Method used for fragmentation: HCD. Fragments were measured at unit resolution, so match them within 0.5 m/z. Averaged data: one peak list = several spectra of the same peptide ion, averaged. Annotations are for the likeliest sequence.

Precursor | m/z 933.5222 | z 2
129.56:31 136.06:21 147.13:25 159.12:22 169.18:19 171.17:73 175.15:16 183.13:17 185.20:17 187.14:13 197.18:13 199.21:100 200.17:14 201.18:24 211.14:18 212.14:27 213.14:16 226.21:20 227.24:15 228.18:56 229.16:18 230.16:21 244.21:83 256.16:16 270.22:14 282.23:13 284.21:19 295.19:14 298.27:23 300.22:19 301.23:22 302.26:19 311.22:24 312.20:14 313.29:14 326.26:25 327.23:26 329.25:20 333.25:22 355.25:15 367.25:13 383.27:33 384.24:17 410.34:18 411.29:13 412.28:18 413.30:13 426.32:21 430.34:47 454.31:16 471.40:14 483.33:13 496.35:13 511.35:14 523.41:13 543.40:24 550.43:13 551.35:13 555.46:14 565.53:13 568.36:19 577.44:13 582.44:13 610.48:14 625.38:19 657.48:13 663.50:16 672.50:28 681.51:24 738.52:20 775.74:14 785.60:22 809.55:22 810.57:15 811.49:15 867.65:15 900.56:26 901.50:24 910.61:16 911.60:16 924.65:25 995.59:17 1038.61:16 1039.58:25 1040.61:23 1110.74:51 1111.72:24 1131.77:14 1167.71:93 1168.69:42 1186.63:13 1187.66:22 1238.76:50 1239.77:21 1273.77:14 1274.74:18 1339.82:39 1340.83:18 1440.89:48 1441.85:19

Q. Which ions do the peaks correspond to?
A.
y1	147.13
immonium W	159.12
a2	171.17
b2	199.21
y2-H2O	226.21
y2	244.21
a3	270.22
b3	298.27
y3-H2O	412.28
b4	426.32
y3	430.34
y4	543.40
b6-H2O	610.48
y5	672.50
b7-H2O	681.51
b8-H2O	738.52
y6	785.60
y7	900.56
precursor-H2O 2+	924.65
y8-H2O	995.59
y9	1110.74
y9 13C	1111.72
y10	1167.71
y10 13C	1168.69
y11	1238.76
y11 13C	1239.77
y12	1339.82
y12 13C	1340.83
y13	1440.89
y13 13C	1441.85

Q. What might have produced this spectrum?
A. VVVQTTAGPLDIELWPK [secure, 99%]

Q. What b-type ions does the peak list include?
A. b2, b3 and b4.